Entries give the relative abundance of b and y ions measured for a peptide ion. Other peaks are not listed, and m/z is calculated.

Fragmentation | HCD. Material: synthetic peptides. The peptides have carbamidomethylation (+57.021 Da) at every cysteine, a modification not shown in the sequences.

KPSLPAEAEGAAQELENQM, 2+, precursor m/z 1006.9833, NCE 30
150.058	9 "y1"
226.155	41 "b2"
278.117	65 "y2"
392.160	66 "y3"
426.271	100 "b4"
490.756	7 "b10(2+)"
521.202	17 "y4"
561.793	16 "b12(2+)"
594.361	25 "b6"
625.822	25 "b13(2+)"
634.286	22 "y5"
690.344	80 "b14(2+)"
723.404	44 "b7"
746.886	18 "b15(2+)"
794.441	41 "b8"
811.407	16 "b16(2+)"
868.429	20 "b17(2+)"
923.483	71 "b9"
932.458	74 "b18(2+)"
980.505	26 "b10"
1051.542	68 "b11"
1122.579	83 "b12"
1250.638	52 "b13"
1379.680	46 "b14"
1492.764	22 "b15"
1621.807	11 "b16"

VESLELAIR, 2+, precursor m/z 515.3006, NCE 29
175.119	5 "y1"
229.118	40 "b2"
288.203	4 "y2"
316.150	9 "b3"
359.240	10 "y3"
401.245	2 "y7(2+)"
472.324	17 "y4"
601.367	27 "y5"
714.451	13 "y6"
801.483	100 "y7"
930.525	18 "y8"

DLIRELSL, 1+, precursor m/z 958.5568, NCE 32
229.118	16 "b2"
342.202	12 "b3"
498.303	19 "b4"
617.362	9 "y5"
627.346	10 "b5"
730.446	14 "y6"
740.430	10 "b6"
827.462	12 "b7"
843.530	100 "y7"

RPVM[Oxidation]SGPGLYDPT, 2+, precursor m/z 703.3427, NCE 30
120.066	2 "y1"
217.118	100 "y2"
254.161	1 "b2"
332.145	15 "y3"
353.230	2 "b3"
371.189	1 "b7(2+)"
399.700	6 "b8(2+)"
456.242	9 "b9(2+)"
500.265	3 "b4"
537.774	2 "b10(2+)"
587.297	2 "b5"
595.287	3 "b11(2+)"
643.814	1 "b12(2+)"
644.318	7 "b6"
798.393	13 "b8"
911.477	18 "b9"
1074.540	18 "b10"
1189.567	54 "b11"

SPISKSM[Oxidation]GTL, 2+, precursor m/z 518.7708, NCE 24
132.102	17 "y1"
185.092	44 "b2"
233.150	8 "y2"
290.171	3 "y3"
298.176	31 "b3"
385.208	11 "b4"
426.728	25 "y8(2+)"
453.223	53 "b9(2+)"
475.255	89 "y9(2+)"
513.303	6 "b5"
524.238	6 "y5"
652.333	17 "y6"
739.365	100 "y7"
747.371	8 "b7"
804.392	6 "b8"
852.450	56 "y8"
905.440	19 "b9"